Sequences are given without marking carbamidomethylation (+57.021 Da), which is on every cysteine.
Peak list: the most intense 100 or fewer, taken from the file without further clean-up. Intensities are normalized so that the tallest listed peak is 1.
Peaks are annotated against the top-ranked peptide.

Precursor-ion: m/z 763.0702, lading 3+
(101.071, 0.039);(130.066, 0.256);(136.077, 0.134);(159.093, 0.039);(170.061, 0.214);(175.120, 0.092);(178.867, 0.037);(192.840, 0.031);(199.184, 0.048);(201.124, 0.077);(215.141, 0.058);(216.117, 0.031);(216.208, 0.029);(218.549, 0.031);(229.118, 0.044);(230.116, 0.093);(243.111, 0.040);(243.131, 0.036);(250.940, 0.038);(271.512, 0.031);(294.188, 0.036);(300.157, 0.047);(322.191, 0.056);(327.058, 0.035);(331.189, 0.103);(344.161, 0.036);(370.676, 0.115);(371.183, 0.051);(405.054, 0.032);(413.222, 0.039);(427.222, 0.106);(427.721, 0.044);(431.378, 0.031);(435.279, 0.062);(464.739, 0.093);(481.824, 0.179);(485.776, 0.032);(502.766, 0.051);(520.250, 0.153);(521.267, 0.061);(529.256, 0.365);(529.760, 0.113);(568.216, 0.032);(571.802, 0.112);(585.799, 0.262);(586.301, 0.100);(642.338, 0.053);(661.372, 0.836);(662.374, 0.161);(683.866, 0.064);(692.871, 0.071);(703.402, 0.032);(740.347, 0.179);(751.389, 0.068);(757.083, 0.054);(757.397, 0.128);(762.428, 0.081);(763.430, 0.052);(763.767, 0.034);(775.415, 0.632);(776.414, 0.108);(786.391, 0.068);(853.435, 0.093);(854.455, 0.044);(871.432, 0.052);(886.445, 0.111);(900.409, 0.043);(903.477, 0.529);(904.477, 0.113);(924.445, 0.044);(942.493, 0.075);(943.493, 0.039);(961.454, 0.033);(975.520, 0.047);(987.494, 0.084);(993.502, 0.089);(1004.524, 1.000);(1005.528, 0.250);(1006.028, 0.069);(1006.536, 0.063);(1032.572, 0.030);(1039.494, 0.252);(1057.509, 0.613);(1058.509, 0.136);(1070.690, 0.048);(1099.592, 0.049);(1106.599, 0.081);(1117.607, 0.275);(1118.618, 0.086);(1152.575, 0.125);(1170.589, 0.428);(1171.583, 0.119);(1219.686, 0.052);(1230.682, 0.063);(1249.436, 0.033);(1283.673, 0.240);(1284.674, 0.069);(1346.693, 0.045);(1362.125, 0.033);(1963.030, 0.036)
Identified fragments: 175.120 y1 +R, 322.191 y2 +F, 435.279 y3 +L, 661.372 y5 +PE, 331.189 y5(2+), 775.415 y6 +N, 903.477 y7 +Q, 1004.524 y8 +T, 502.766 y8(2+), 1117.607 y9 +L, 1230.682 y10 +L, 871.432 b7, 1057.509 b9 +AD, 529.256 b9(2+), 1170.589 b10 +L, 585.799 b10(2+), 1283.673 b11 +L, 642.338 b11(2+), 692.871 b12(2+) +T, 886.445 y7-NH3, 987.494 y8-NH3, 1099.592 y9-H2O, 740.347 b6-H2O, 370.676 b6-H2O(2+), 853.435 b7-H2O, 427.222 b7-H2O(2+), 993.502 b9-CH4SO, 1039.494 b9-H2O, 520.250 b9-H2O(2+), 1106.599 b10-CH4SO, 1152.575 b10-H2O, 683.866 b12-H2O(2+), 757.397 parent-NH3(3+), 201.124 int. DL-CO, 215.141 int. LT, 229.118 int. DL, 230.116 int. TQ, 243.111 int. QN, 300.157 int. DLA, 344.161 int. TQN, 101.071 immonium Q, 427.721 b7-H2O(2+)+i, 529.760 b9(2+)+i, 586.301 b10(2+)+i, 662.374 y5+i, 776.414 y6+i, 904.477 y7+i, 1005.528 y8+i, 1006.536 y8+2i, 1058.509 b9+i, 1118.618 y9+i, 1171.583 b10+i, 1284.674 b11+i
Proposed peptide: EPLRM(ox)DLADLLTQNPELFR
Match confidence: confident
Modified residues: oxidation on M5; Error: +9.2 ppm; Taxon: Homo sapiens; Precursor neutral mass: 2286.189 Da; Residues whose order the peaks leave open: E1-L7, A8-D9, P15-E16

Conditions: Sample from Homo sapiens. The proteins underwent trypsin digestion. Peptide fragmentation: HCD.